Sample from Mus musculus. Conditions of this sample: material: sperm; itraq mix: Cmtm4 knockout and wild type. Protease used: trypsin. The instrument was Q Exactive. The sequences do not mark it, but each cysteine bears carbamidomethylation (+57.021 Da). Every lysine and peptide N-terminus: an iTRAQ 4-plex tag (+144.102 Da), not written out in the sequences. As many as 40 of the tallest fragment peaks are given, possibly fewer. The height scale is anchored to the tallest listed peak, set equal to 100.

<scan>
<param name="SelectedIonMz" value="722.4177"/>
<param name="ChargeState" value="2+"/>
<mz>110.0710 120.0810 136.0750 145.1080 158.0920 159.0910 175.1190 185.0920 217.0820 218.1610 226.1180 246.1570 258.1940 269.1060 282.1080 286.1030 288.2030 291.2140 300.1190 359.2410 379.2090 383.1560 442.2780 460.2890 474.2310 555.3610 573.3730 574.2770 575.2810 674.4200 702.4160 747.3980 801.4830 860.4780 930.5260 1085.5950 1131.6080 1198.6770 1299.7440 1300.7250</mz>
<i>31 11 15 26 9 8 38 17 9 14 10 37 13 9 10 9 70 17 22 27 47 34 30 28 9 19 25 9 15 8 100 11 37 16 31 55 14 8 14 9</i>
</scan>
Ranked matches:
1. TLPQLSAVSDIR, very high
Formula: C60[13C]3H110N17[15N]O20; Error: -0.4 ppm; Share of listed intensity explained: 34%; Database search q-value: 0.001; Organism: Mus musculus; Neutral mass: 1442.821 Da; Residues whose order the peaks leave open: P3-Q4, S6-D10
Fragment ions:
ion	m/z
y1	175.1190
y2	288.2030
y7	747.3980
y8	860.4780
y10	1085.5950
y11	1198.6770
b1	246.1570
b2	359.2410
y1-NH3	158.0920
a1	218.1610
whole tag	145.1080